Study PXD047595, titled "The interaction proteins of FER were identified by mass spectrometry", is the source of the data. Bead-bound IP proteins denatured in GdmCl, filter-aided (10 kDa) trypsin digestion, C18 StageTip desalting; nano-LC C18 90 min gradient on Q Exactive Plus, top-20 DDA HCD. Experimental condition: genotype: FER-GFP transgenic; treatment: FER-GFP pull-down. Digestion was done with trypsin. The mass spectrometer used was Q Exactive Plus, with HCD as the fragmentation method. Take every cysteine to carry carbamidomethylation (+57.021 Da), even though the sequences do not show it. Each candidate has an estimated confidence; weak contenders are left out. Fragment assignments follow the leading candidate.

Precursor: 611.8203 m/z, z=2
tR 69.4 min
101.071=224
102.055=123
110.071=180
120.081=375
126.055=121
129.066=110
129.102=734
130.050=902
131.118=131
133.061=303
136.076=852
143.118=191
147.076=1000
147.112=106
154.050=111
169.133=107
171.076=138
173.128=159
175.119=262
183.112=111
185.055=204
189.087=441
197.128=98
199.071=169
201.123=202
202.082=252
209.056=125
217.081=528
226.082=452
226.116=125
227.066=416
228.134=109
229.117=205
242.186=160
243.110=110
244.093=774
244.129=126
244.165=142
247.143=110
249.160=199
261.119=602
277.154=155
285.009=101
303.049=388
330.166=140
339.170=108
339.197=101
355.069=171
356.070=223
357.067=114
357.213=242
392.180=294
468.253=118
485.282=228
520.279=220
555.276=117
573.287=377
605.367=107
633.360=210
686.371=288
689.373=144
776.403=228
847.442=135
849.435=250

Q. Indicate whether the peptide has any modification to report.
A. Modifications to report: none.

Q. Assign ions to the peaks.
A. {"immonium Q": 101.07, "immonium E": 102.06, "y1-H2O": 129.07, "y1-NH3": 130.05, "immonium Y": 136.08, "y1": 147.08, "a2": 189.09, "b2-H2O": 199.07, "b2": 217.08, "y2-H2O": 243.11, "y2-NH3": 244.09, "y2": 261.12, "b3": 330.17, "int. LKD": 357.21, "int. DLY": 392.18, "int. KDLY": 520.28, "b5-H2O": 555.28, "b5": 573.29, "b6": 686.37, "b7": 849.44}

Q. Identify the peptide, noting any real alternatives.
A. {"SELKDLYINQ": "99%"}

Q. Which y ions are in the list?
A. y1 and y2.

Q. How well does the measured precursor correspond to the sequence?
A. The m/z should be 611.8193 in theory, so the error is +1.6 ppm.

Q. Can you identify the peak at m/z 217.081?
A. You are looking at b2 at m/z 217.081, which corresponds to the first 2 residues (SE), charge 1+.

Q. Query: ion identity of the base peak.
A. For m/z 147.076, the assignment is y1: the last residue (Q), charge 1+.